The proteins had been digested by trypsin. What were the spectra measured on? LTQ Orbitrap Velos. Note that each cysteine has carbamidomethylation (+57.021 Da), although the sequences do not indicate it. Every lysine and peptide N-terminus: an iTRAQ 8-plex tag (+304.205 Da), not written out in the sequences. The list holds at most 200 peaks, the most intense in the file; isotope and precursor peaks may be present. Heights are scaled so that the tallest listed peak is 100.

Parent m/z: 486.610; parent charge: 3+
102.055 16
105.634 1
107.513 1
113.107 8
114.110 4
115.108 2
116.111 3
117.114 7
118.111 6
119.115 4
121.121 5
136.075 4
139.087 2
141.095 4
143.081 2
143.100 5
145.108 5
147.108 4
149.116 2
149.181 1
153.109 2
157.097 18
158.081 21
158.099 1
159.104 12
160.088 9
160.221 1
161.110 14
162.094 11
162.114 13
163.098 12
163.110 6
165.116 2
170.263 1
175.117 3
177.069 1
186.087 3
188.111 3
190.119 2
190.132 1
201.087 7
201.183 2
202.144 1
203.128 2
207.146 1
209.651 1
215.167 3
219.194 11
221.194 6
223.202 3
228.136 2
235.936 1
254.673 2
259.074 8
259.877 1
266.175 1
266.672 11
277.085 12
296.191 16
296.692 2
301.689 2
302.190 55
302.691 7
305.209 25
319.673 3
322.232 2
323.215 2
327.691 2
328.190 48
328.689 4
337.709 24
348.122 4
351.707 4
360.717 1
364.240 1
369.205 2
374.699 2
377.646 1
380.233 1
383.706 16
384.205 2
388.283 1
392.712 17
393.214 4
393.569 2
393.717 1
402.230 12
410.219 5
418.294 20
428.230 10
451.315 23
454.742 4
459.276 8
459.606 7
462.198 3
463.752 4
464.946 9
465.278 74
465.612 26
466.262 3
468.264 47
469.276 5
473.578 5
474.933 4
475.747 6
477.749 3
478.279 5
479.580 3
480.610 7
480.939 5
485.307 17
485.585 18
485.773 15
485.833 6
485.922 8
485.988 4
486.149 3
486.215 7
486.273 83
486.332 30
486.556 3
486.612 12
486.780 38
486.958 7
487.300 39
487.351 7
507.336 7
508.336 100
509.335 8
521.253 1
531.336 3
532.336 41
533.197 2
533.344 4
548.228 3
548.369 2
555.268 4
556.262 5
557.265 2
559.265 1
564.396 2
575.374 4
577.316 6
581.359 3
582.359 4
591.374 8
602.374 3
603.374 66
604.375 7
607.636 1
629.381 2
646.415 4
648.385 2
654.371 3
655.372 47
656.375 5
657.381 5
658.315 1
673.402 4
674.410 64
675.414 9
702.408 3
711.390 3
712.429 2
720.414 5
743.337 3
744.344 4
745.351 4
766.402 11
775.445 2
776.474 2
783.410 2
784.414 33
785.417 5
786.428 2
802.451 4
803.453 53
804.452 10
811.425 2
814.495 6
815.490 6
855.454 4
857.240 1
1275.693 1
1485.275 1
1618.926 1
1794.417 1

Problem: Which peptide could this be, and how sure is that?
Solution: INAAEM(ox)GK
Probability: 99%

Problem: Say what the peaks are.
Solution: 102.055 imm(E), 113.107 tag reporter, 114.110 tag reporter, 115.108 tag reporter, 116.111 tag reporter, 117.114 tag reporter, 118.111 tag reporter, 119.115 tag reporter, 121.121 tag reporter, 143.081 internal-AA, 186.087 internal-NA, 201.087 internal-AE, 254.673 y2^2+, 259.074 internal-EM(ox)-18, 277.085 internal-EM(ox), 296.191 y3-64^2+, 296.692 y3-64^2+ M+1, 305.209 cleaved tag, 319.673 y3-17^2+, 328.190 y3^2+, 328.689 y3^2+ M+1, 348.122 internal-AEM(ox), 383.706 y4-18^2+, 384.205 y4-18^2+ M+1, 392.712 y4^2+, 393.214 y4^2+ M+1, 393.717 y4^2+ M+2, 418.294 b1, 428.230 y5^2+, 451.315 y1, 454.742 y6-18^2+, 463.752 y6^2+, 465.278 p-64^3+, 465.612 p-64^3+ M+1, 480.610 p-18^3+, 486.612 p^3+, 508.336 y2, 509.335 y2 M+1, 532.336 b2, 533.344 b2 M+1, 575.374 a3, 591.374 y3-64, 603.374 b3, 604.375 b3 M+1, 646.415 a4, 655.372 y3, 656.375 y3 M+1, 657.381 b4-17, 674.410 b4, 675.414 b4 M+1, 720.414 y4-64, 766.402 y4-18, 784.414 y4, 785.417 y4 M+1, 803.453 b5, 804.452 b5 M+1, 855.454 y5